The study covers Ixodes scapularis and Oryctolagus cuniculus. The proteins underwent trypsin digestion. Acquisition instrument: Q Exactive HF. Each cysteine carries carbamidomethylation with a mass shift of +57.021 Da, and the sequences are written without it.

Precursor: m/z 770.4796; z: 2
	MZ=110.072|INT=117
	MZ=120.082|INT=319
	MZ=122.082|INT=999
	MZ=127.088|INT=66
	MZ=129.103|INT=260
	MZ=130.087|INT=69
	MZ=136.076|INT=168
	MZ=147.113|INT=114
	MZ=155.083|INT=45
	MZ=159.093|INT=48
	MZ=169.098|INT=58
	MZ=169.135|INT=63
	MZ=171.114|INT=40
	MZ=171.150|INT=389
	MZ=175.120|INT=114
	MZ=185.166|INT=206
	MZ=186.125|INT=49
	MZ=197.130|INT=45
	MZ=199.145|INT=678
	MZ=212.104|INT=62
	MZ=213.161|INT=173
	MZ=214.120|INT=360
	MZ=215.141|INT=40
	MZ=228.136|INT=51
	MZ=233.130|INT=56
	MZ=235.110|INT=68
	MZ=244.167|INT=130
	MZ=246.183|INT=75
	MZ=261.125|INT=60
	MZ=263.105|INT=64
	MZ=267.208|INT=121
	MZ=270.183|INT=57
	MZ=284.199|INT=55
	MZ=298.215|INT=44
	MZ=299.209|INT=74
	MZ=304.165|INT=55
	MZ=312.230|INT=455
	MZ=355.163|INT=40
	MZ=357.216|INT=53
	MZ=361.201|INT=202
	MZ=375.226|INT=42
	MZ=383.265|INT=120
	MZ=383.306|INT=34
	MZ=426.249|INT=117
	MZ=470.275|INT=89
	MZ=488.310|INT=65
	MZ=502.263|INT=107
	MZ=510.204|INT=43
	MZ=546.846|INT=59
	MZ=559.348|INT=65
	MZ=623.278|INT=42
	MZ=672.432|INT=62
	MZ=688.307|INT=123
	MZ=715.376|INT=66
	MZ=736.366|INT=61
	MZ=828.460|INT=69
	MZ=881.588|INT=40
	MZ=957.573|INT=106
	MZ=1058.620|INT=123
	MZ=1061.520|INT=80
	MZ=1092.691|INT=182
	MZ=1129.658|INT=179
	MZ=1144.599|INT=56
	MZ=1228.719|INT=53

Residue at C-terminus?
K, lysine.

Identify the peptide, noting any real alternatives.
#1 VVLVATGDILALEVK, confident, 99%

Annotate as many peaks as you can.
129.103 = y1-H2O | 130.087 = y1-NH3 | 147.113 = y1 | 171.150 = a2 | 199.145 = b2 | 246.183 = y2 | 284.199 = int. LVA | 298.215 = int. ILA | 312.230 = b3 | 357.216 = y3-H2O | 375.226 = y3 | 383.265 = int. VLVA | 488.310 = y4 | 559.348 = y5 | 672.432 = y6 | 957.573 = y9 | 1058.620 = y10 | 1129.658 = y11 | 1228.719 = y12